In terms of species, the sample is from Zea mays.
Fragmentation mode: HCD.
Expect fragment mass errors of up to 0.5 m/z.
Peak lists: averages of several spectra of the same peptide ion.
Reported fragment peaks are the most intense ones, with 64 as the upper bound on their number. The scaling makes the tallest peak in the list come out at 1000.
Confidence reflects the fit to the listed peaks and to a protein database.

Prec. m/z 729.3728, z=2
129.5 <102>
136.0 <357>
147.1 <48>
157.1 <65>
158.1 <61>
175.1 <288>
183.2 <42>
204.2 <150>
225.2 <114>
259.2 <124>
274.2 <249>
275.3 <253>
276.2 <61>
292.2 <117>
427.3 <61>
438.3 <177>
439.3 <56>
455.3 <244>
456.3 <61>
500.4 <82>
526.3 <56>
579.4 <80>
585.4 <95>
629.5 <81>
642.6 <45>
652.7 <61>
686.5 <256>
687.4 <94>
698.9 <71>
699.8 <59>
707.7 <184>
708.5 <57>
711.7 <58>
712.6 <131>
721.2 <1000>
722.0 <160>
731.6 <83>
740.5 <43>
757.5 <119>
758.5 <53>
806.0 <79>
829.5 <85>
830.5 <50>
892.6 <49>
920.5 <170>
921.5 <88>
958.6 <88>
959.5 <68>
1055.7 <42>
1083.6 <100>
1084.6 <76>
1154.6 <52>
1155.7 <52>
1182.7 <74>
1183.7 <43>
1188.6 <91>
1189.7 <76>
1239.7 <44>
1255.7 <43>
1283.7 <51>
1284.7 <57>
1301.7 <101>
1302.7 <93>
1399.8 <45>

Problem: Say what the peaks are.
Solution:
136.0 → Imm-Y
157.1 → y1-H2O
175.1 → y1
259.2 → y2-NH3
276.2 → y2
500.4 → b4
629.5 → b5
740.5 → b6-NH3
757.5 → b6
758.5 → b6 isotope
829.5 → y6
830.5 → y6 isotope
892.6 → a7
920.5 → b7
921.5 → b7 isotope
958.6 → y7
959.5 → y7 isotope
1055.7 → a8
1083.6 → b8
1084.6 → b8 isotope
1154.6 → a9
1182.7 → b9
1183.7 → b9 isotope
1188.6 → y9
1189.7 → y9 isotope
1255.7 → a10
1284.7 → y10-NH3
1301.7 → y10
1302.7 → y10 isotope

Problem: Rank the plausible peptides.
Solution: RLTEEQYYVTR - firm, 99%

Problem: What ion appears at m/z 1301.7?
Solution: At m/z 1301.7 the ion is y10, which denotes the last 10 residues (LTEEQYYVTR), charge 1+.

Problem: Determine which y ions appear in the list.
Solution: y1, y2, y6, y7, y9 and y10.